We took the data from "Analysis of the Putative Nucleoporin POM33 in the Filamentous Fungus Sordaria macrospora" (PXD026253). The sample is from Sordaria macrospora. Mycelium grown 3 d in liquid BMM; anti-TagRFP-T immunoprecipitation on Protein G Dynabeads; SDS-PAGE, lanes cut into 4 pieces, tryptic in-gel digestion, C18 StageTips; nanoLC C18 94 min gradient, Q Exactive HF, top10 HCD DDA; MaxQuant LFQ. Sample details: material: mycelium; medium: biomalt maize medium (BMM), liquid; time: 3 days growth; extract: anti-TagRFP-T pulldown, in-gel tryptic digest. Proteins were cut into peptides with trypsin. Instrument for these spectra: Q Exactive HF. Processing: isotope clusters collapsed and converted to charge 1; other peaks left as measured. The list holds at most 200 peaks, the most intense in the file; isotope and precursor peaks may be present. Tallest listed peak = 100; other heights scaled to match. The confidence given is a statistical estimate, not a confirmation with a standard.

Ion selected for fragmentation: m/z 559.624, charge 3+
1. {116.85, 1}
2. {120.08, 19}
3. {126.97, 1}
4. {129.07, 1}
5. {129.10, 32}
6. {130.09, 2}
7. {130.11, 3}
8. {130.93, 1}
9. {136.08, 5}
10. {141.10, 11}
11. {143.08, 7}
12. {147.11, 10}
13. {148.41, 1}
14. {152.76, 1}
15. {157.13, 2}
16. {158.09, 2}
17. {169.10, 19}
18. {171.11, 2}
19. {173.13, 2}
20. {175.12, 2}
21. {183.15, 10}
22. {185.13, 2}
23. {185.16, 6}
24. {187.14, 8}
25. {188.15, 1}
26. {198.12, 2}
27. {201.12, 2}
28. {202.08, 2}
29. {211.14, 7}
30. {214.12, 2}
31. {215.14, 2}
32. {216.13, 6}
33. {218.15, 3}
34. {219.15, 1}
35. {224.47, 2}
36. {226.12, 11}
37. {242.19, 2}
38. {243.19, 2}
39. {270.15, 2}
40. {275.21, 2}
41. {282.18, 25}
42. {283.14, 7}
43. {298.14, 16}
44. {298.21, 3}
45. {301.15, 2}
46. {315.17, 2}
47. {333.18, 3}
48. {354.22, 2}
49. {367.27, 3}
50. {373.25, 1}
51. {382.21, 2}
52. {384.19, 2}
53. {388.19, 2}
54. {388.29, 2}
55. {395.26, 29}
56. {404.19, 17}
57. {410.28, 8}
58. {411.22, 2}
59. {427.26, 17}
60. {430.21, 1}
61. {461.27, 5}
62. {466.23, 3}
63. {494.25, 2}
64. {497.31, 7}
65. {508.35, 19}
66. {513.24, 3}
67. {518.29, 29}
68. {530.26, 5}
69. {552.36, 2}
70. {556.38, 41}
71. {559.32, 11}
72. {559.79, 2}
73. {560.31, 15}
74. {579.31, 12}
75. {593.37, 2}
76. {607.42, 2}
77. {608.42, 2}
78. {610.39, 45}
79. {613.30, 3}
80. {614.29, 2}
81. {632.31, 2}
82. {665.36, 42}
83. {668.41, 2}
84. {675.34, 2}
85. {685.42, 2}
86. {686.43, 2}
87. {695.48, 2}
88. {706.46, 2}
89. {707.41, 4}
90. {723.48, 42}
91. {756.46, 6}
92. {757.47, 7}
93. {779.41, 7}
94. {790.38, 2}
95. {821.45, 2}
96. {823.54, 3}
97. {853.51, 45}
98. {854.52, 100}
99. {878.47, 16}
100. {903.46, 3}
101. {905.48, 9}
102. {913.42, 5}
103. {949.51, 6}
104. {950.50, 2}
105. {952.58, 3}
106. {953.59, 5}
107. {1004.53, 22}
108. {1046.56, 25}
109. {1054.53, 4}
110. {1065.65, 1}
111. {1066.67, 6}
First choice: AASSNVTPAGGVFGGSVAK
Posterior probability: 99%
PTMs: none | Monoisotopic mass: 1675.8529 Da | Matched intensity: 26% | Cleavages seen: 11 of 18 | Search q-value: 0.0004 | Organism: Sordaria macrospora | Stretches of unproven order: S3-V6, G11-V12, G15-V17
Annotation: 665.36 y7+, 129.10 y1-H2O+, 518.29 y6+, 1046.56 y12+, 120.08 Imm-F, 878.47 y10+, 226.12 internal PAG, 147.11 y1+, 283.14 internal PAGG, 143.08 b2+, 949.51 y11+, 461.27 y5+, 530.26 b6+, 333.18 y7++, 613.30 b7-H2O+, 130.11 y1-H2O+ isotope, 218.15 y2+, 513.24 b6-NH3+, 388.19 internal SSNV, 202.08 internal GGS, 382.21 internal PAGGV, 214.12 internal GGV, 130.09 y1-NH3+, 201.12 y2-NH3+, 270.15 internal TPA, 821.45 y9+, 315.17 internal NVT, 301.15 internal SNV